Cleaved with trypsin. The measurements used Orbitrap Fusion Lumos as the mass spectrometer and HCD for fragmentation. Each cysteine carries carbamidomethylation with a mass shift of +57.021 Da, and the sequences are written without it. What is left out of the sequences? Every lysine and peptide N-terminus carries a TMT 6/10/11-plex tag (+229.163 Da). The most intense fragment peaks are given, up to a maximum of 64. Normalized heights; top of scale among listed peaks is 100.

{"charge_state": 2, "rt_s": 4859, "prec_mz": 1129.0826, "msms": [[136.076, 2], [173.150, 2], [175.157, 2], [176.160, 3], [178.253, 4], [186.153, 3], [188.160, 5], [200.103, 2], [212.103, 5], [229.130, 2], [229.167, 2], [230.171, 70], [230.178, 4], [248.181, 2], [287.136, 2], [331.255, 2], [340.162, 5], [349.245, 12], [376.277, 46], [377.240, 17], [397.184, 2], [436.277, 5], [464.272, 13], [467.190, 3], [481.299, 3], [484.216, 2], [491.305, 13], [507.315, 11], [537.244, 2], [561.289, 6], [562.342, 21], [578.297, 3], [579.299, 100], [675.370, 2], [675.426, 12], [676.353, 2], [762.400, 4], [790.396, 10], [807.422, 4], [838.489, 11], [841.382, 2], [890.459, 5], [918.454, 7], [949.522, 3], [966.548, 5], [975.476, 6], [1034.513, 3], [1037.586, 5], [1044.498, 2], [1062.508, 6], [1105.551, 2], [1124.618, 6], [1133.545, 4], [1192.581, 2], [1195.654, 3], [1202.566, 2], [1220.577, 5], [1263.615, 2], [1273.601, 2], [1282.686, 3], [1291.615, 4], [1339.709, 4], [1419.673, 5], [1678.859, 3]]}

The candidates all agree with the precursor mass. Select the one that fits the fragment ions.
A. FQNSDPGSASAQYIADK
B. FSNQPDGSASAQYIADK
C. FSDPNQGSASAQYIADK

Choice C, FSDPNQGSASAQYIADK. Counting the matched b and y ions gives 19 for A, 20 for B and 24 for C.

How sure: 99%
Fragment annotation:
Imm-Y	136.08
internal AQ	200.10
internal PN	212.10
intact tag	230.17
internal SAQ	287.14
internal PNQ	340.16
a1+	349.25
y1+	376.28
b1+	377.24
internal PNQG	397.18
a2+	436.28
b2+	464.27
internal PNQGS	484.22
y2+	491.31
b3-H2O+	561.29
y3+	562.34
b3+	579.30
y4+	675.43
b4+	676.35
a5+	762.40
b5+	790.40
y5+	838.49
a6+	890.46
b6+	918.45
y6-NH3+	949.52
y6+	966.55
b7+	975.48
a8+	1034.51
y7+	1037.59
b8-H2O+	1044.50
b8+	1062.51
a9+	1105.55
y8+	1124.62
b9+	1133.55
a10+	1192.58
y9+	1195.65
b10-H2O+	1202.57
b10+	1220.58
a11+	1263.62
b11-H2O+	1273.60
y10+	1282.69
b11+	1291.62
y11+	1339.71
b12+	1419.67
y14+	1678.86